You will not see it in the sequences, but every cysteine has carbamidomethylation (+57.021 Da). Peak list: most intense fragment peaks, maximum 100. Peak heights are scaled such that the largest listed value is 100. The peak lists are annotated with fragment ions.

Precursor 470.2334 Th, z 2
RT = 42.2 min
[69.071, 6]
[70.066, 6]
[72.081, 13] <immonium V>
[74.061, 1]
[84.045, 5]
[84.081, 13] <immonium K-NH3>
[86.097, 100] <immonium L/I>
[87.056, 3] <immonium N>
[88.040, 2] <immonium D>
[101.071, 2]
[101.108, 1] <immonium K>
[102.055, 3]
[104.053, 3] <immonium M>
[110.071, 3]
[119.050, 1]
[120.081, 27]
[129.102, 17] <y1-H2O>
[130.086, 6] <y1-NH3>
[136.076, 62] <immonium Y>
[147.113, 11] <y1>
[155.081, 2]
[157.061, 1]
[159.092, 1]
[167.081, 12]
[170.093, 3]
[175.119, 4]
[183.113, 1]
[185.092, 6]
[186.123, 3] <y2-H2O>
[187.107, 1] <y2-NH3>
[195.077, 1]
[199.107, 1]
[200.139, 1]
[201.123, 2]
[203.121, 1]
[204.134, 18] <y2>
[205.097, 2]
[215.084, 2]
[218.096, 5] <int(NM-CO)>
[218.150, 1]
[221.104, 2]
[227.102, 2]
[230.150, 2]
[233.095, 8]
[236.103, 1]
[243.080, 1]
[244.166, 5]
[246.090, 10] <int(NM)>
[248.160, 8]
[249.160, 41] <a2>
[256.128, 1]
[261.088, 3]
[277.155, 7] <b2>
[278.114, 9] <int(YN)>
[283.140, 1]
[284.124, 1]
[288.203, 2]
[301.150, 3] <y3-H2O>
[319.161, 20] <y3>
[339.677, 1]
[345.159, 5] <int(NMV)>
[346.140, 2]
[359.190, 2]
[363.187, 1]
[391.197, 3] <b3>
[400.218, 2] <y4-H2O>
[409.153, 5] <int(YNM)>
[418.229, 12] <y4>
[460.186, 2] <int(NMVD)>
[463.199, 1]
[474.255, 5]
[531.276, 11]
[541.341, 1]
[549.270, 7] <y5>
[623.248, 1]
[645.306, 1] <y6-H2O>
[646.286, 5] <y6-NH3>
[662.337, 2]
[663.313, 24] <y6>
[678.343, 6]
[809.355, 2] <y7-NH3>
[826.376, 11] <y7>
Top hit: IYNMVDGK
How sure: 99%
Modifications: none
Precursor error: -1.0 ppm
Share of listed intensity explained: 72%
Bond coverage: 7 of 7
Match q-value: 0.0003
Organism: Segatella baroniae

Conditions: The sample analysed here came from Segatella baroniae B14. Sample conditions: strain: B14; material: cells; medium: M2-B. Protein digestion was performed with trypsin. The instrument was Q Exactive HF, and the fragmentation method was HCD.